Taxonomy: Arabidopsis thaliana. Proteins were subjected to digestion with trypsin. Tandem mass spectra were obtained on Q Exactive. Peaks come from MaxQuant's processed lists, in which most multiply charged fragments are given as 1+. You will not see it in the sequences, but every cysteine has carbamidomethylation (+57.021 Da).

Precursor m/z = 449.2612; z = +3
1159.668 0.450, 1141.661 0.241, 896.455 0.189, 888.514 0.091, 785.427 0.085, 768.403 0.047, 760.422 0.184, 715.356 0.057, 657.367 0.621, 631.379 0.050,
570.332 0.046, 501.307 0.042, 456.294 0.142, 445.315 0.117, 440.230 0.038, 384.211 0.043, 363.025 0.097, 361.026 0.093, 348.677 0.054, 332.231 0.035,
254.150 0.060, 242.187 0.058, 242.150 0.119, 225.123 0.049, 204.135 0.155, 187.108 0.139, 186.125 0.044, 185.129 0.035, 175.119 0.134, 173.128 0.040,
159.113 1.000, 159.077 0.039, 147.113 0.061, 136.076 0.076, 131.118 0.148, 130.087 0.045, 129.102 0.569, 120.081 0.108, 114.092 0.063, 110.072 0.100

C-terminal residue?
It is lysine (K).

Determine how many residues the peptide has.
A total of 13 residues.

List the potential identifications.
SVGTLKEADLKGK
How sure: 0.99

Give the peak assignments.
y1 147.113, y2 204.135, y3 332.231, y4 445.315, y6 631.379, y7 760.422, y8 888.514, y9^2 501.307, y11 1159.668, b2 187.108, y1-H2O 129.102, y1-NH3 130.087, y2-H2O 186.125, y11-H2O 1141.661, a2 159.113, int GT 159.077, int LK 242.187

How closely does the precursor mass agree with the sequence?
theoretical_mz=449.2610; error=+0.4 ppm.

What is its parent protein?
Phosphoglycerate kinase 3, cytosolic (PGK3, Q9SAJ4), residues 6 to 18; the same sequence is also encoded elsewhere (other genes: 1).

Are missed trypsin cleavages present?
Missed cleavages: 2; C-terminal to K6 and K11.

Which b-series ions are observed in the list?
b2.